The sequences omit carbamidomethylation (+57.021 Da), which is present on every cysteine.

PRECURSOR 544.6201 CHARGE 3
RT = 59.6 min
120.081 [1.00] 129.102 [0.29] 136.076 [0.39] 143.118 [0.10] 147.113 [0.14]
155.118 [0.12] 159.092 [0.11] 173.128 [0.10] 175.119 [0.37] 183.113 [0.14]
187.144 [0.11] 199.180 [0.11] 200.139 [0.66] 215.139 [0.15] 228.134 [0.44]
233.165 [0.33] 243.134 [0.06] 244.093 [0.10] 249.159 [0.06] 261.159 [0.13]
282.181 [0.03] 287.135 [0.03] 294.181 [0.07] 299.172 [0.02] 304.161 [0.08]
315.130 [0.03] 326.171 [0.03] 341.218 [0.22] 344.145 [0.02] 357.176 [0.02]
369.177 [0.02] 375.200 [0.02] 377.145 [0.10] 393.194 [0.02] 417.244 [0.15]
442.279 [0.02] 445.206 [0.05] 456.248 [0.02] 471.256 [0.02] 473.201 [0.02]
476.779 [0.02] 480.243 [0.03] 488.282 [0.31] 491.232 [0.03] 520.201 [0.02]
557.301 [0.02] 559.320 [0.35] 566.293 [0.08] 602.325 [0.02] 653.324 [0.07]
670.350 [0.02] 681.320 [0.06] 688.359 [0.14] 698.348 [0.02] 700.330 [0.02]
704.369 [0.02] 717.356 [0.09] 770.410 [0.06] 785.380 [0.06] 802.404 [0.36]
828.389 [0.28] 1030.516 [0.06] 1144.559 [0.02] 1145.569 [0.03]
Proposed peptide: NIIFNDINEAALQ(deam)R (near certain)
Mods: deamidation on Q13
Molecular formula: C71H114N20O24
Calculated monoisotopic mass: 1630.8315 Da
Error: +4.3 ppm
Bond coverage: 12 of 13
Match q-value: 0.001
Observed mass: 1630.838 Da
Order not shown by the fragments: N1-I2
Fragment assignments:
120.081 [1.00][imm(F)] 129.102 [0.29][?] 136.076 [0.39][?] 143.118 [0.10][?] 147.113 [0.14][?]
155.118 [0.12][?] 159.092 [0.11][?] 173.128 [0.10][?] 175.119 [0.37][y1] 183.113 [0.14][?]
187.144 [0.11][?] 199.180 [0.11][?] 200.139 [0.66][a2] 215.139 [0.15][internal LQ(deam)-28] 228.134 [0.44][b2]
233.165 [0.33][internal IF-28] 243.134 [0.06][internal LQ(deam)] 244.093 [0.10][internal NE] 249.159 [0.06][?] 261.159 [0.13][internal IF]
282.181 [0.03][?] 287.135 [0.03][y2-17] 294.181 [0.07][?] 299.172 [0.02][?] 304.161 [0.08][y2]
315.130 [0.03][internal NEA] 326.171 [0.03][?] 341.218 [0.22][b3] 344.145 [0.02][?] 357.176 [0.02][internal INE]
369.177 [0.02][?] 375.200 [0.02][internal IFN] 377.145 [0.10][internal FND] 393.194 [0.02][y7-17^2] 417.244 [0.15][y3]
442.279 [0.02][?] 445.206 [0.05][?] 456.248 [0.02][?] 471.256 [0.02][b4-17] 473.201 [0.02][?]
476.779 [0.02][?] 480.243 [0.03][?] 488.282 [0.31][b4] 491.232 [0.03][?] 520.201 [0.02][?]
557.301 [0.02][?] 559.320 [0.35][y5] 566.293 [0.08][?] 602.325 [0.02][b5] 653.324 [0.07][?]
670.350 [0.02][y6-18] 681.320 [0.06][?] 688.359 [0.14][y6] 698.348 [0.02][?] 700.330 [0.02][b6-17]
704.369 [0.02][?] 717.356 [0.09][b6] 770.410 [0.06][?] 785.380 [0.06][y7-17] 802.404 [0.36][y7]
828.389 [0.28][?] 1030.516 [0.06][y9] 1144.559 [0.02][b10] 1145.569 [0.03][b10 M+1]

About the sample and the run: Enzyme: trypsin. Mass spectrometer used: Q Exactive HF.